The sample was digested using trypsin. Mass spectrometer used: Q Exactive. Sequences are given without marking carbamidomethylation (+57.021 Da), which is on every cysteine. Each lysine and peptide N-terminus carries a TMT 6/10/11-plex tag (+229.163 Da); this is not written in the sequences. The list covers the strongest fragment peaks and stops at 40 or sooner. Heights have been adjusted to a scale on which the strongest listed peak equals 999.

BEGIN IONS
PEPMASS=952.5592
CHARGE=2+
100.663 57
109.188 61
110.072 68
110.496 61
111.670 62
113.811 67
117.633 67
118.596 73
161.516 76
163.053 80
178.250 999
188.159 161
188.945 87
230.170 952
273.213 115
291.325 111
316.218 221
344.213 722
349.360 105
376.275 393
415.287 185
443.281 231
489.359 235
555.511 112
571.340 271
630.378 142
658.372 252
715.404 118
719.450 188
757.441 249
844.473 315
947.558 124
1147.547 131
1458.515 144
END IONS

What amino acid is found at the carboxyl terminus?
K, that is, lysine.

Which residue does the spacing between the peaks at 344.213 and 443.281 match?
The distance between the peaks is 99.068, which fits the residue mass of valine (V), 99.068.

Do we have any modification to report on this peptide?
No, none.

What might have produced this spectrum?
1) NVQSVSIIDTELK	0.99

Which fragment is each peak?
376.275: y1
489.359: y2
719.450: y4
947.558: y6
344.213: b1
443.281: b2
571.340: b3
658.372: b4
757.441: b5
844.473: b6
316.218: a1
415.287: a2
630.378: a4
230.170: whole tag

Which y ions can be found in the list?
y1, y2, y4 and y6.

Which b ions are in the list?
b1, b2, b3, b4, b5 and b6.